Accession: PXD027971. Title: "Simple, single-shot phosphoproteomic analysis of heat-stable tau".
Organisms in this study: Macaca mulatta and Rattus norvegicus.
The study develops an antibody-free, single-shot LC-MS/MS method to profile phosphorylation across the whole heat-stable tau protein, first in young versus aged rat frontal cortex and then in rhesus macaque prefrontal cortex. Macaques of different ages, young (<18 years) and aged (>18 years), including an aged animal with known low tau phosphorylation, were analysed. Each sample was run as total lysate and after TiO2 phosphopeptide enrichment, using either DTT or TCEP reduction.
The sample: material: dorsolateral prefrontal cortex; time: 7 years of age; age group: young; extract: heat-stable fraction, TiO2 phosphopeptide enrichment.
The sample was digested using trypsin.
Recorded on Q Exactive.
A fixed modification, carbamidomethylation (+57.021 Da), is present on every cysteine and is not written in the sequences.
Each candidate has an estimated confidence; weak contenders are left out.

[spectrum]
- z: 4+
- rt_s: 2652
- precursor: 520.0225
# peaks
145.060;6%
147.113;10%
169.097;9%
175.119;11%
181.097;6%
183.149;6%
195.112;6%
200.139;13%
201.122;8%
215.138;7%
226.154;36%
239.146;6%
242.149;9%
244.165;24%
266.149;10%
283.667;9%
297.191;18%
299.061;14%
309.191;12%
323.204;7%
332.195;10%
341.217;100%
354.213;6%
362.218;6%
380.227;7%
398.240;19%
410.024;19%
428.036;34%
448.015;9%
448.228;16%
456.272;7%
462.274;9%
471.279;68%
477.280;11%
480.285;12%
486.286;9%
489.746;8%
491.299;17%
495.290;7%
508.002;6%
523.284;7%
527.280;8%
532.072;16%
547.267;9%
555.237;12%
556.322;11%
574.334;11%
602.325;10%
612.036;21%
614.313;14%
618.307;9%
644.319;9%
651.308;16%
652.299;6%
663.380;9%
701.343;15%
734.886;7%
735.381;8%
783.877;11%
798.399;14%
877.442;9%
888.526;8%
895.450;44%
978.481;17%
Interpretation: IPAKTPPAPKT(ph)PPSSGEPPK, probability 98%
Modified residues: phosphorylation on T11; Elemental formula: C91H150N23O30P; Error: -2.3 ppm; Intensity explained: 52%; Bonds covered: 10 of 19; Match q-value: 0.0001; Precursor neutral mass: 2076.061 Da
Assignments: 147.113 y1, 183.149 a2, 226.154 y2-H2O, 244.165 y2, 266.149 int. PPA, 297.191 int. PAK, 323.204 y3-H2O, 341.217 y3, 398.240 int. PAKT, 448.228 y9^2+, 489.746 y10-H3PO4^2+, 491.299 int. PPAPK, 495.290 int. PAKTP, 527.280 y5, 555.237 int. PPSSGE, 602.325 y12-H3PO4^2+, 614.313 y6, 644.319 b19^3+, 651.308 y12^2+, 701.343 y7, 734.886 y15-H3PO4^2+, 735.381 y15-H3PO4^2+ M+1, 783.877 y15^2+, 798.399 y8, 877.442 y9-H2O, 895.450 y9, 978.481 y10-H3PO4